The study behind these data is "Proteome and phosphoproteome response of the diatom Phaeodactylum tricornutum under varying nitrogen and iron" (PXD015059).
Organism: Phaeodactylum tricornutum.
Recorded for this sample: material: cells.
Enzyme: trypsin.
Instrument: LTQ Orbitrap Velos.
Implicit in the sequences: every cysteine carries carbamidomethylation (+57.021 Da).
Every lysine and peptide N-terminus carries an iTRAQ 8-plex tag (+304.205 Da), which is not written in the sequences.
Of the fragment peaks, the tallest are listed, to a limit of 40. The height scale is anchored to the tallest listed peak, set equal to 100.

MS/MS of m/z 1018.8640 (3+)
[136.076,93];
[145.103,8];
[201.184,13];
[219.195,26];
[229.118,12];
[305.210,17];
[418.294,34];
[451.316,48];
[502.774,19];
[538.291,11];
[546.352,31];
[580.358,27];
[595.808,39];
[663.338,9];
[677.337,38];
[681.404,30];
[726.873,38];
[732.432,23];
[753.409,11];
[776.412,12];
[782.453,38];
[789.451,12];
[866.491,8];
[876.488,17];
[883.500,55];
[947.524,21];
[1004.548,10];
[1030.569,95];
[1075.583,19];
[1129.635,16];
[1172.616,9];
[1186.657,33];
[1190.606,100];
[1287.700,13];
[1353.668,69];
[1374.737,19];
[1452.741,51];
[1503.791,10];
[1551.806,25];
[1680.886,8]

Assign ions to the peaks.
451.316 y1 +K; 580.358 y2 +E; 681.404 y3 +T; 782.453 y4 +T; 883.500 y5 +T; 1030.569 y6 +F; 1129.635 y7 +V; 1186.657 y8 +G; 1287.700 y9 +T; 1374.737 y10 +S; 1503.791 y11 +E; 418.294 b1 +I; 546.352 b2 +Q; 732.432 b3 +W; 789.451 b4 +G; 876.488 b5 +S; 947.524 b6 +A; 1004.548 b7 +G; 1075.583 b8 +A; 1190.606 b9 +D; 1353.668 b10 +Y; 1452.741 b11 +V; 1551.806 b12 +V; 229.118 internal VE; 136.076 Y immonium; 305.210 tag ion

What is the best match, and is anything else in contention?
IQWGSAGADYVVESTGVFTTTEK
Probability correct: 99%